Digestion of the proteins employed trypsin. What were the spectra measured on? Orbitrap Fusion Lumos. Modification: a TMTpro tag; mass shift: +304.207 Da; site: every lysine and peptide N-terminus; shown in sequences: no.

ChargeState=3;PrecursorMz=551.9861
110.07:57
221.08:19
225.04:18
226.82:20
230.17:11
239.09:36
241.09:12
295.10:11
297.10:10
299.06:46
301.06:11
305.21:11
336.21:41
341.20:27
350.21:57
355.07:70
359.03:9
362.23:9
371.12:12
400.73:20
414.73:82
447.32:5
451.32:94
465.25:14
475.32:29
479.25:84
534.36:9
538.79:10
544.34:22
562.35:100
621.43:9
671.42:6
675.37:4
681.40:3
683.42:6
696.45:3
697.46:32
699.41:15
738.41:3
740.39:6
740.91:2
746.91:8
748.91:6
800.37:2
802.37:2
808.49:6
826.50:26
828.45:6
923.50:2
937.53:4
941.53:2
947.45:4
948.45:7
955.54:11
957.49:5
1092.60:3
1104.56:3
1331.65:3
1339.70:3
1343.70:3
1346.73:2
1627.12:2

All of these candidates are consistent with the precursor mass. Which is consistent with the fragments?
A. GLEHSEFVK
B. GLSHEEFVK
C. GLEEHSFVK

Option B, GLSHEEFVK. b and y ions that find a matching peak: 10 for A, 15 for B and 7 for C.

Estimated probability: 99%
Explained peaks: 110.07 (imm H) | 305.21 (whole tag) | 341.20 (b4-H2O^2) | 350.21 (b4^2) | 362.23 (b1) | 414.73 (b5^2) | 447.32 (a2) | 451.32 (y1) | 475.32 (b2) | 479.25 (b6^2) | 534.36 (a3) | 544.34 (b3-H2O) | 562.35 (b3) | 671.42 (a4) | 681.40 (b4-H2O) | 697.46 (y3) | 699.41 (b4) | 808.49 (y4-H2O) | 826.50 (y4) | 828.45 (b5) | 937.53 (y5-H2O) | 955.54 (y5) | 957.49 (b6) | 1092.60 (y6) | 1104.56 (b7)